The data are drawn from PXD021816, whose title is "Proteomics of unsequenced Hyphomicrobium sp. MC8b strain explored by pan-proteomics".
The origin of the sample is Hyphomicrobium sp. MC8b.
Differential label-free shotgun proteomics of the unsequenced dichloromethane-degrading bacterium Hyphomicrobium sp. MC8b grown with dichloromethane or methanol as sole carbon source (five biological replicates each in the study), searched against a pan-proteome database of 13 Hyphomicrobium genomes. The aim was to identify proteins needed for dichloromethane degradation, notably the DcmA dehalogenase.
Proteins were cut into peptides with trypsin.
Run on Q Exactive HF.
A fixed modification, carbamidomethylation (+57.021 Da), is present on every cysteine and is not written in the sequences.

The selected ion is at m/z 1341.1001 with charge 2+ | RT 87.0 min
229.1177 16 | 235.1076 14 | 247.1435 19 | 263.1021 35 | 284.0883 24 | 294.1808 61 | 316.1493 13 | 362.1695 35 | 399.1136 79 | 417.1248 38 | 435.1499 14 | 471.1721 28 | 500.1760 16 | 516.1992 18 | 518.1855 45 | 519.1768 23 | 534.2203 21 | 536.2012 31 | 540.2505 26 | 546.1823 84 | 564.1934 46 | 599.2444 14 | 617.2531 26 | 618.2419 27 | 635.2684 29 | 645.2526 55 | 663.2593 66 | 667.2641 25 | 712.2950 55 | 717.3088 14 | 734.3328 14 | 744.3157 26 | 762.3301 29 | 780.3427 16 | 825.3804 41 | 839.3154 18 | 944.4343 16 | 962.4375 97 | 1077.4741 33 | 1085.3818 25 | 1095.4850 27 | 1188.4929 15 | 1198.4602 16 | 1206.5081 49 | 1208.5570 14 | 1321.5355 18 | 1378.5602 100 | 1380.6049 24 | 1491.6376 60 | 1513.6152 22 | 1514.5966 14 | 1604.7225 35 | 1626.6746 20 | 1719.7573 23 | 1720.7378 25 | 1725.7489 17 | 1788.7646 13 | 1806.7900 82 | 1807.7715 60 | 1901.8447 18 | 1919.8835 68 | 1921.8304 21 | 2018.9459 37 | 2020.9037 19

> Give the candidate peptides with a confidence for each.
EGDDFVVLSDILGDEDHLGDMDFK
Estimated probability: 99%
Alternative assignments: n/a

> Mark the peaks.
y2 = 294.18, y4 = 540.25, y6 = 712.30, y7 = 825.38, y10 = 1206.51, y11 = 1321.54, y12 = 1378.56, y13 = 1491.64, y16 = 1806.79, y17 = 1919.88, y18 = 2018.95, b4 = 417.12, b5 = 564.19, b6 = 663.26, b7 = 762.33, b9 = 962.44, b10 = 1077.47, b15 = 1604.72, b16 = 1719.76, y10-18 = 1188.49, y16-18 = 1788.76, y17-18 = 1901.84, b3-18 = 284.09, b4-18 = 399.11, b5-18 = 546.18, b6-18 = 645.25, b7-18 = 744.32, b9-18 = 944.43, a5 = 536.20, a6 = 635.27, a7 = 734.33, int DI = 229.12, int DF-28 = 235.11, int FV = 247.14, int DF = 263.10, int LSD = 316.15, int DFV = 362.17, int GDDF = 435.15